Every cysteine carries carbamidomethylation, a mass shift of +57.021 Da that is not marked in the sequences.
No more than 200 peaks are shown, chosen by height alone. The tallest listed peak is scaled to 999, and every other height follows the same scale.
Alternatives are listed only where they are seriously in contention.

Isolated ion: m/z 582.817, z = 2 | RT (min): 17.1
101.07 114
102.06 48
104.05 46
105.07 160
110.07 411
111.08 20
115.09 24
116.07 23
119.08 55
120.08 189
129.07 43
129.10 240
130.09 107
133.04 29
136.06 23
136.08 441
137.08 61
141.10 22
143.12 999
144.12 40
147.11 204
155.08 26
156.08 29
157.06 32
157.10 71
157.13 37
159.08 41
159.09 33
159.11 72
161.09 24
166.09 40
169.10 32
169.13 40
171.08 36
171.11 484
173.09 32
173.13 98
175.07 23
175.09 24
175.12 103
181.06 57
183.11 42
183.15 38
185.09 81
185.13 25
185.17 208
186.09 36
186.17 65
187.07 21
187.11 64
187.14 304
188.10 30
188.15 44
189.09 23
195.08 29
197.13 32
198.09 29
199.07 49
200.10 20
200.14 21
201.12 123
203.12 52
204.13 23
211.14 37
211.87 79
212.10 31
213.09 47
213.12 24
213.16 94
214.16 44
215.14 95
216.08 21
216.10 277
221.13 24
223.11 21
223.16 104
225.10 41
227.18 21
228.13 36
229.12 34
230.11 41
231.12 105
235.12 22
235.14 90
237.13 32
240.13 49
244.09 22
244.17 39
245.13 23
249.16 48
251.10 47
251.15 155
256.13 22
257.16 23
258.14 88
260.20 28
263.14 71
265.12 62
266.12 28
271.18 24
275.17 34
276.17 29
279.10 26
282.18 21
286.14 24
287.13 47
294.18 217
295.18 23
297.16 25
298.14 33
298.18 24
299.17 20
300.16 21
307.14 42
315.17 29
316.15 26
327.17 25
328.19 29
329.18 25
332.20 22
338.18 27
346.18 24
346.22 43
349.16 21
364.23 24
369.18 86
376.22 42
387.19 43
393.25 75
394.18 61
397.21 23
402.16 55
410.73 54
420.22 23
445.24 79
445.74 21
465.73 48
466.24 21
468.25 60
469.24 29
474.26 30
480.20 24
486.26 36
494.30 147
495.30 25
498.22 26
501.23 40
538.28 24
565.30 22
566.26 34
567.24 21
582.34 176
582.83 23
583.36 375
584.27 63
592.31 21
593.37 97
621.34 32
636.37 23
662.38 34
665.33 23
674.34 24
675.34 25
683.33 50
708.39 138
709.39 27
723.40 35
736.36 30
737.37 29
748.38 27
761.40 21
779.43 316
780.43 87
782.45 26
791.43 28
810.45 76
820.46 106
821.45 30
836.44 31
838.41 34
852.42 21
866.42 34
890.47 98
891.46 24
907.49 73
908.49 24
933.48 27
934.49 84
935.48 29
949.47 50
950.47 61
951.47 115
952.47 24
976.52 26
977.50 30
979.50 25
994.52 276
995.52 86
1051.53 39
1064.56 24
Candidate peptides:
1. LGSSPSFLTQK	99%
Modified residues: none | Molecular formula: C52H85N13O17 | Theoretical neutral mass: 1163.6186 Da | Share of listed intensity explained: 27% | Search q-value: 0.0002
Peak identities:
101.07 imm. Q
120.08 imm. F
129.10 y1-H2O+
130.09 y1-NH3+
143.12 a2+
144.12 a2+ iso1
147.11 y1+
171.11 b2+
240.13 b3-H2O+
257.16 y2-H2O+
258.14 b3+
275.17 y2+
327.17 b4-H2O+
376.22 y3+
410.73 y7++
445.24 y8-H2O++
636.37 y5+
723.40 y6+
820.46 y7+
890.47 b9+
907.49 y8+
908.49 y8+ iso1
976.52 y9-H2O+
977.50 y9-NH3+
994.52 y9+
995.52 y9+ iso1
1051.53 y10+

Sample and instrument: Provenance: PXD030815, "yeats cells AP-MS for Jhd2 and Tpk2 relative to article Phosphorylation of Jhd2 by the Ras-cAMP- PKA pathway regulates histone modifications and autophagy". This sample is of Saccharomyces cerevisiae origin. Sample details: material: affinity-purified protein complexes from cell lysate; medium: YPD rich medium; time: grown to OD600 1.0; extract: anti-FLAG or IgG bead affinity purification, on-bead trypsin digest. Peptides were produced with trypsin as the protease. Spectra from Q Exactive HF, fragmentation method HCD.